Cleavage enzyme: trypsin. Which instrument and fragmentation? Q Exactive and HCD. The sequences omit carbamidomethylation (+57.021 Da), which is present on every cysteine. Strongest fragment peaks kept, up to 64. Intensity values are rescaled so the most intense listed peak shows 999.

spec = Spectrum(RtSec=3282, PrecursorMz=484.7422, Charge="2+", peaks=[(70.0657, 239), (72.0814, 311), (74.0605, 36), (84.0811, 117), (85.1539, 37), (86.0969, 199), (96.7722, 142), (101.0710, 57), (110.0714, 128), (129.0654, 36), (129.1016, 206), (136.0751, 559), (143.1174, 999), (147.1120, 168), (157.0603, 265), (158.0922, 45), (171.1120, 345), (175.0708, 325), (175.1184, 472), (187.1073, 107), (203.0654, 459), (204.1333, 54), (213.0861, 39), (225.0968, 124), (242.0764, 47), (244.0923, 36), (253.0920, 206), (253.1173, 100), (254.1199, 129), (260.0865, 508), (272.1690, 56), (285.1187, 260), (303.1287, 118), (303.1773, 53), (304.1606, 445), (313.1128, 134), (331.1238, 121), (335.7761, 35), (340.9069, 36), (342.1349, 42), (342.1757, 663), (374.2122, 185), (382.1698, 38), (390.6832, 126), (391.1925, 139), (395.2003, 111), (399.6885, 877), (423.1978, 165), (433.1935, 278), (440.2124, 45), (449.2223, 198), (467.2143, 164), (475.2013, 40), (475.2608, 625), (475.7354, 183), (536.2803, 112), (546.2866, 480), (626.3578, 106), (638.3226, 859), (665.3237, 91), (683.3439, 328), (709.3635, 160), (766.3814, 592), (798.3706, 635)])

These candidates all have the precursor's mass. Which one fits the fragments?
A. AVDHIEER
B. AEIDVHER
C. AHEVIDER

Best fit: A
Matched fragment ions of the b and y series: 12 for A, 4 for B and 4 for C.

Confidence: firm
Fragment annotation: imm V (72.0814), imm L/I (86.0969), imm H (110.0714), a2 (143.1174), y1-NH3 (158.0922), b2 (171.1120), y1 (175.1184), internal DH-CO (225.0968), internal DH (253.0920), y2 (304.1606), y5^2 (342.1757), y6-H2O^2 (390.6832), a4 (395.2003), y6^2 (399.6885), b4 (423.1978), y7^2 (449.2223), precursor-H2O^2 (475.7354), b5 (536.2803), y4 (546.2866), b6 (665.3237), y5 (683.3439), y6 (798.3706)